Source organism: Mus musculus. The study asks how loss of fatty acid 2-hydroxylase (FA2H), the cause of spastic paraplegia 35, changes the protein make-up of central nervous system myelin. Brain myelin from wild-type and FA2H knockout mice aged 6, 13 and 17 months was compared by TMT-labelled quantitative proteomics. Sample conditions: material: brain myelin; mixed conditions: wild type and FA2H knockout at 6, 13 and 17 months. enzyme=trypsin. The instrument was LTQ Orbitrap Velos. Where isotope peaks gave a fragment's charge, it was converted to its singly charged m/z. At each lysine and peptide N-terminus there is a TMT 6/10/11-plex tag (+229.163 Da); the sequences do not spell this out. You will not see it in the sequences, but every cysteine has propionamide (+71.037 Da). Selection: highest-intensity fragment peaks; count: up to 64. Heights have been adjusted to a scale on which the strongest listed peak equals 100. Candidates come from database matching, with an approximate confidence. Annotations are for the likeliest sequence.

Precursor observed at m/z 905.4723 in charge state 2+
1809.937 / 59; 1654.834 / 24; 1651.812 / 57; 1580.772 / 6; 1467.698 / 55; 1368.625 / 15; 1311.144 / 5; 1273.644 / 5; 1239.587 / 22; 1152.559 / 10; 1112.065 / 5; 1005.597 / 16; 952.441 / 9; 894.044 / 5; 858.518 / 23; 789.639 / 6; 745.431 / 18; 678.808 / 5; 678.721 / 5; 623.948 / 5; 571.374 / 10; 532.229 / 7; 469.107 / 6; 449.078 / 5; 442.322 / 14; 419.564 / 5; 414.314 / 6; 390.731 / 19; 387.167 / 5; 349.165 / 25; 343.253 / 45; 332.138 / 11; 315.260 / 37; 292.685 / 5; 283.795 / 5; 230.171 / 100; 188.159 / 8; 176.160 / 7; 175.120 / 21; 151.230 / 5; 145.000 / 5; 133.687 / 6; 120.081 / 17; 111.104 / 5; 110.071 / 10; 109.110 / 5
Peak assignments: y1 175.120, y2 349.165, y7 952.441, y9 1152.559, y10 1239.587, y11 1368.625, y12 1467.698, b1 343.253, b2 442.322, b3 571.374, b5 745.431, b6 858.518, b7 1005.597, y2-NH3 332.138, y4-NH3 532.229, a1 315.260, prec 1809.937, immonium F 120.081, tag ion 230.171
ID: IVESSLFQQAECR 0.99
Modified residues: only the fixed ones
Formula: C75[13C]4H129N20[15N]O25S
Monoisotopic mass: 1808.9294 Da
Mass error: +0.4 ppm
Matched intensity: 69%
Backbone bonds with an ion: 9 of 12
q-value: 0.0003
Source protein: Dedicator of cytokinesis protein 5 (Dock5, B2RY04)
Species: Mus musculus
Measured neutral mass: 1808.930 Da